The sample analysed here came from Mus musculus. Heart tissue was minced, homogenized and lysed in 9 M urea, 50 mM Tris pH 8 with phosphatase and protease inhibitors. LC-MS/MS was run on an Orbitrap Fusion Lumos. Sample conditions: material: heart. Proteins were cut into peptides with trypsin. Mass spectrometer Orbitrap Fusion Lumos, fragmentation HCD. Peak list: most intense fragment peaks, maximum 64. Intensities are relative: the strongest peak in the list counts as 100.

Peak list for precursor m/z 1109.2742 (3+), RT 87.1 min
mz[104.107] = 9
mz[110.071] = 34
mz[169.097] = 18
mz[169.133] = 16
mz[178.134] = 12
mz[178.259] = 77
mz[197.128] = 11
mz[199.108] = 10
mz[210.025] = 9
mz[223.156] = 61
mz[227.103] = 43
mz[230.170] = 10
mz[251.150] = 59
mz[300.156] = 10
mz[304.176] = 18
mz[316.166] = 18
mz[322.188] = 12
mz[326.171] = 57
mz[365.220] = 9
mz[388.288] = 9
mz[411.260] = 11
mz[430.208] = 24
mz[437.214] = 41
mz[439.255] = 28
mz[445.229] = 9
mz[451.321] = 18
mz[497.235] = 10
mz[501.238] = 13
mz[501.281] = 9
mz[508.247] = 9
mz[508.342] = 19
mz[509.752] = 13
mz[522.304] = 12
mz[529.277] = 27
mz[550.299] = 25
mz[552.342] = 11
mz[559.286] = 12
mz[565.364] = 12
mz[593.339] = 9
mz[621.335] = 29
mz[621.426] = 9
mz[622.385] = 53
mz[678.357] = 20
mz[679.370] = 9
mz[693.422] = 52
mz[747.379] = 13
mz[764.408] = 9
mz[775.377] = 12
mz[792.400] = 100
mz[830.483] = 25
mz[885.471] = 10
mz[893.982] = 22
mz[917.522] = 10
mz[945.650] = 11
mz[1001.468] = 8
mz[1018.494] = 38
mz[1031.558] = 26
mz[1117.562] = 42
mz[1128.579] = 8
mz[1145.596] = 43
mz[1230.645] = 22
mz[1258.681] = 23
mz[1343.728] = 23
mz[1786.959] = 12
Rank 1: HIADLAGNPEVILPVPAFNVINGGSHAGNK[+304.2071], very strong, 99%
Mods: a TMTpro tag on K30
Calculated monoisotopic mass: 3324.7903 Da
Mass error: +3.1 ppm
Share of listed intensity explained: 84%
Precursor neutral mass: 3324.801 Da
Annotation: immonium H 110.07; int. PA 169.10; int. PV-28 169.13; int. PV 197.13; int. PE-28 199.11; a2 223.16; int. PE 227.10; b2 251.15; int. IAD 300.16; b3-18 304.18; int. PAF 316.17; b3 322.19; int. PEV 326.17; int. PVPA 365.22; int. PAFN 430.21; b4 437.21; int. PEVI 439.26; b9^2+ 445.23; y1 451.32; b10-17^2+ 501.24; b10^2+ 509.75; a5 522.30; int. PAFNV 529.28; b5 550.30; int. PEVIL 552.34; b11^2+ 559.29; y2 565.36; a6 593.34; b6 621.34; y3 622.39; b7 678.36; y4 693.42; a8 764.41; b8-17 775.38; b8 792.40; y5 830.48; y15-17^2+ 885.47; y15^2+ 893.98; y6 917.52; b10-17 1001.47; b10 1018.49; y8 1031.56; b11 1117.56; y9-17 1128.58; y9 1145.60; b12 1230.65; y10 1258.68; b13 1343.73; y15 1786.96